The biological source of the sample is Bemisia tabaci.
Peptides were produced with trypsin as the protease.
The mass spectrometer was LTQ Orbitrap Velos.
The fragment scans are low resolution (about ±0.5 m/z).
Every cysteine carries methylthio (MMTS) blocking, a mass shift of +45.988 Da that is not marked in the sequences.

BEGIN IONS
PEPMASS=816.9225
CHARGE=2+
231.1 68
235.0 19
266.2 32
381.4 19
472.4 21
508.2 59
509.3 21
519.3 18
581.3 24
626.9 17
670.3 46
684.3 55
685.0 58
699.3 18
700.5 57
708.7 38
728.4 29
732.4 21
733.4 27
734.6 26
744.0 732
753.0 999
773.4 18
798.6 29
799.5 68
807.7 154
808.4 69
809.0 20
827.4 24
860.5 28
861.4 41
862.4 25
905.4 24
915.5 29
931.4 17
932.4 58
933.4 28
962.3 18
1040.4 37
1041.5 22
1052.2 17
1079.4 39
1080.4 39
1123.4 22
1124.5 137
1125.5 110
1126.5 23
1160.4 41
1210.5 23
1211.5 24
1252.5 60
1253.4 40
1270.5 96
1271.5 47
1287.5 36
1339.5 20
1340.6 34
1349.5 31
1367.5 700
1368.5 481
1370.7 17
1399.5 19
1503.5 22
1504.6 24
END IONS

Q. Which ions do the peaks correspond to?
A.
581.3 → y5
827.4 → y7 +VF
1040.4 → y9 +NV
1270.5 → y11 +TE
1367.5 → y12 +P
684.3 → y12(2+)
1504.6 → y13 +H
753.0 → y13(2+)
266.2 → b2 +KH
905.4 → b8
1123.4 → b10 +FA
1399.5 → b12 +EF
1349.5 → y12-H2O
744.0 → b13(2+) or y13-H2O(2+)
807.7 → precursor-H2O(2+)
1041.5 → y9 M+1
1271.5 → y11 M+1
1368.5 → y12 M+1

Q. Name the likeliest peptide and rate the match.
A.
- KHPTENVVFAEFSK	0.99

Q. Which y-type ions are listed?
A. y5, y7, y9, y11, y12 and y13.

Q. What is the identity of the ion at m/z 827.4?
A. At m/z 827.4: y7, corresponding to the last 7 residues (VFAEFSK), charge 1+.

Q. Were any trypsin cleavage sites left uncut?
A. Number missed: 1, directly after K1.